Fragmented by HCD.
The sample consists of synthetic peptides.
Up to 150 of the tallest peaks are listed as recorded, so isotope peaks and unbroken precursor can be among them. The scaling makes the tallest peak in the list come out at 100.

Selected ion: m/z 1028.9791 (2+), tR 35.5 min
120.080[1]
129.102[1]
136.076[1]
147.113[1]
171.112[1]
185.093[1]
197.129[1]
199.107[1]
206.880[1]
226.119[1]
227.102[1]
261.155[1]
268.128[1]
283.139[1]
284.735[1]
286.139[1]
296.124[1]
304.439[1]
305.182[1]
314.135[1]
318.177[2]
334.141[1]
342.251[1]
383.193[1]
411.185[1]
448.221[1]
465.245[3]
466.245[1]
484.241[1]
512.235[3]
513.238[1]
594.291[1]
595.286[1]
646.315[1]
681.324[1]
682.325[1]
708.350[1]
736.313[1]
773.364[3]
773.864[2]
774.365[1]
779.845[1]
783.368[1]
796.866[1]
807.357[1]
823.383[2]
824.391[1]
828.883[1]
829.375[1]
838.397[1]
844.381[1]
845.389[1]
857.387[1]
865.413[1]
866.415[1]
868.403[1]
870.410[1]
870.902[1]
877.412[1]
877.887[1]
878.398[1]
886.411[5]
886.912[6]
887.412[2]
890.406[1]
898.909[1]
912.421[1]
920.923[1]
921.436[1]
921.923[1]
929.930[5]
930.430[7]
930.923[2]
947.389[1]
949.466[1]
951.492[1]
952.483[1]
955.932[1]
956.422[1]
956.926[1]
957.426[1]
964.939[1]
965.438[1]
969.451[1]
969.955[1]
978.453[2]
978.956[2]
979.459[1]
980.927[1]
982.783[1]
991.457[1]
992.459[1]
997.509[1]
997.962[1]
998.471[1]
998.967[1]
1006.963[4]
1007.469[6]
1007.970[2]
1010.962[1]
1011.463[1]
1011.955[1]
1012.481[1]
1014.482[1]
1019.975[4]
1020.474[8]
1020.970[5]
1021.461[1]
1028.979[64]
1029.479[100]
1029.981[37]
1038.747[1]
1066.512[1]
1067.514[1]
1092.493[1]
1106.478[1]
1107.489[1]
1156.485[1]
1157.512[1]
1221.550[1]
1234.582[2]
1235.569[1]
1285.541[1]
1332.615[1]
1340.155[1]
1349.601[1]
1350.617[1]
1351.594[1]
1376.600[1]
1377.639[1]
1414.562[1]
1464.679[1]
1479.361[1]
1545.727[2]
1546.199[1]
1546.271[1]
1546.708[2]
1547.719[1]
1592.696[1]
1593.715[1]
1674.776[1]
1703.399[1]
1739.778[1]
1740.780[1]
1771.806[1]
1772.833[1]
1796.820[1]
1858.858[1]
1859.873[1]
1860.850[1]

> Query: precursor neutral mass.
Mass (neutral) 2055.944 Da, computed as (m/z − 1.00728) × 2.

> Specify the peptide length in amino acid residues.
Residues: 18.

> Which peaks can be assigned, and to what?
mz,ion
147.113,y1 +K
261.155,y2 +N
318.177,y3 +G
465.245,y4 +F
594.291,y5 +E
681.324,y6 +S
844.381,y7 +Y
991.457,y8 +F
1106.478,y9 +D
1234.582,y10 +K
1349.601,y11 +D
1545.727,y13 +PV
773.364,y13^2
1674.776,y14 +E
1771.806,y15 +P
886.411,y15^2
1858.858,y16 +S
929.930,y16^2
978.453,y17^2 +P
199.107,b2 +TP
286.139,b3 +S
383.193,b4 +P
512.235,b5 +E
708.350,b7 +PV
823.383,b8 +D
951.492,b9 +K
1066.512,b10 +D
1592.696,b14
796.866,b14^2
1739.778,b15 +F
870.410,b15^2
1796.820,b16 +G
898.909,b16^2
955.932,b17^2 +N
129.102,y1-18
448.221,y4-17
828.883,y14-18^2
877.412,y15-18^2
877.887,y15-17^2
920.923,y16-18^2
969.451,y17-18^2
969.955,y17-17^2
268.128,b3-18
890.406,b16-17^2
171.112,a2
484.241,a5
1019.975,prec-18^2
1020.474,prec-17^2
1028.979,prec^2
185.093,int(PS)
197.129,int(PV)
227.102,int(PE)
296.124,int(SPE-18)
314.135,int(SPE)
334.141,int(EFG)
411.185,int(PSPE)
120.080,F immonium
136.076,Y immonium
466.245,y4 M+1
513.238,b5 M+1
682.325,y6 M+1
773.864,y13^2 M+1
774.365,y13^2 M+2
824.391,b8 M+1
845.389,y7 M+1
886.912,y15^2 M+1
887.412,y15^2 M+2
930.430,y16^2 M+1
930.923,y16^2 M+2
978.956,y17^2 M+1
979.459,y17^2 M+2
992.459,y8 M+1
1020.970,prec-17^2 M+1
1029.479,prec^2 M+1
1029.981,prec^2 M+2
1067.514,b10 M+1
1107.489,y9 M+1
1740.780,b15 M+1
1859.873,y16 M+1

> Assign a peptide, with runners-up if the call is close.
TPSPEPVDKDFYSEFGNK
Certainty: 99%

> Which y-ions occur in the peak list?
y1, y2, y3, y4, y5, y6, y7, y8, y9, y10, y11, y13, y14, y15, y16 and y17.

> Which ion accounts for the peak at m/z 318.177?
The peak at m/z 318.177 is y3: the last 3 residues (GNK), charge 1+.

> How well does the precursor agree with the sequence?
The mass error is +0.5 ppm, as the calculated m/z is 1028.9786.

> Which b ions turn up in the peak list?
b2, b3, b4, b5, b7, b8, b9, b10, b14, b15, b16 and b17.